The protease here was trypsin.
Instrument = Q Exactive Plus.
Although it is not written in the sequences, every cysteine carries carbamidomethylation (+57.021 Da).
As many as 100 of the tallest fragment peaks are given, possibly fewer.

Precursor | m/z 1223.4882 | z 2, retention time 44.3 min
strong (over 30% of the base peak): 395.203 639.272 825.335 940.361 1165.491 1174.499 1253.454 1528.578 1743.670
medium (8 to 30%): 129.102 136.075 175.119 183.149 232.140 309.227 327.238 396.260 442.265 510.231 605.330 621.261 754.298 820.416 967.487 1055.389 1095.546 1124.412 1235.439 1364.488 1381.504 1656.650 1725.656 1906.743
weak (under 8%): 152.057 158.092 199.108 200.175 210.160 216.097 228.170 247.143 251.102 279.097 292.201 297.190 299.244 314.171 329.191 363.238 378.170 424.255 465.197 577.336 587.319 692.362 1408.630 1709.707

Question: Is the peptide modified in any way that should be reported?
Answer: Yes, it bears phosphorylation on S11.

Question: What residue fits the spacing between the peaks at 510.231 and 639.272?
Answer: The gap amounts to 129.041; the matching residue is glutamate (E) at residue mass 129.043.

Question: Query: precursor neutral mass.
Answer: It comes to 2444.962 Da, via (m/z − 1.00728) × 2.

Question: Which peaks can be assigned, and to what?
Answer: y1 at 175.12 | y2 at 232.14 | y3 at 395.20 | y4 at 510.23 | y5 at 639.27 | y6 at 754.30 | y7 at 825.34 | y8 at 940.36 | y9 at 1055.39 | b2 at 228.17 | b3 at 327.24 | b4 at 442.27 | b5 at 605.33 | b6 at 692.36 | b7 at 820.42 | b8 at 967.49 | b9 at 1095.55 | y1-NH3 at 158.09 | y5-H2O at 621.26 | y10-H3PO4 at 1124.41 | y11-H3PO4 at 1253.45 | y12-H3PO4 at 1381.50 | y13-H3PO4 at 1528.58 | y14-H3PO4 at 1656.65 | y15-H3PO4 at 1743.67 | y16-H3PO4 at 1906.74 | b2-H2O at 210.16 | b3-H2O at 309.23 | b4-H2O at 424.26 | b5-H2O at 587.32 | b12-H3PO4 at 1408.63 | a2 at 200.18 | a3 at 299.24 | a5 at 577.34 | p-H3PO4²⁺ at 1174.50 | int. SQ at 216.10 | int. YS at 251.10 | int. DY at 279.10 | int. VVD at 314.17 | int. VDYS at 465.20 | imm Y at 136.08

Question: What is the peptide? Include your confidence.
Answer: KVVDYSQFQES(ph)DDADEDYGR - 0.99